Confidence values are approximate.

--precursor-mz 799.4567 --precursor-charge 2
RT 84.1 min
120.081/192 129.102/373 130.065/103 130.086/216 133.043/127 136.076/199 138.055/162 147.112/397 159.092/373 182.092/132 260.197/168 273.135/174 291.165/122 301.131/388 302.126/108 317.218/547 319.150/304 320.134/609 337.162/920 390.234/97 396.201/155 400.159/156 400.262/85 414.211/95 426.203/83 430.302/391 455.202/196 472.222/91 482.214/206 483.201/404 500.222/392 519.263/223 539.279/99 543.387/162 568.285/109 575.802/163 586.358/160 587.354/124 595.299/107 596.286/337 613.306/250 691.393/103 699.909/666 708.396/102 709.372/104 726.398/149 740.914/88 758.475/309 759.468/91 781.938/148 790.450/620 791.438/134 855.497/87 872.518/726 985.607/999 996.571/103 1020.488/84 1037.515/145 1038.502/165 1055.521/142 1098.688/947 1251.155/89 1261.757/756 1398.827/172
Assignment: QAHYILNGGTLLGLK, probability 0.99
Share of listed intensity explained: 80% | Cleavages seen: 11 of 14 | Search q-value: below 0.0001 | Source protein: Alpha-2-macroglobulin (A2M, P01023) | Species: Homo sapiens | Precursor neutral mass: 1596.899 Da | Cleavage: one end was not made by the enzyme | Stretches of unproven order: Q1-A2, G8-T10
Marked peaks:
129.102,y1-H2O
130.086,y1-NH3
136.076,immonium Y
147.112,y1
182.092,b2-H2O
260.197,y2
273.135,internal HY-CO
301.131,internal HY
317.218,y3
319.150,b3-H2O
320.134,b3-NH3
337.162,b3
414.211,internal HYI
430.302,y4
482.214,b4-H2O
483.201,b4-NH3
500.222,b4
519.263,b10-H2O^2+
543.387,y5
575.802,b11-H2O^2+
595.299,b5-H2O
596.286,b5-NH3
613.306,b5
691.393,y13-NH3^2+
699.909,y13^2+
709.372,b6-NH3
726.398,b6
758.475,y8
790.450,p-H2O^2+
855.497,y9-NH3
872.518,y9
985.607,y10
1037.515,b10-H2O
1038.502,b10-NH3
1055.521,b10
1098.688,y11
1261.757,y12
1398.827,y13

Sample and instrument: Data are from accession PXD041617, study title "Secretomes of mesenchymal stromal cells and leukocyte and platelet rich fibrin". The sample analysed here came from Homo sapiens. The sample was digested using trypsin. MS instrument: LTQ Orbitrap Elite | fragmentation: HCD.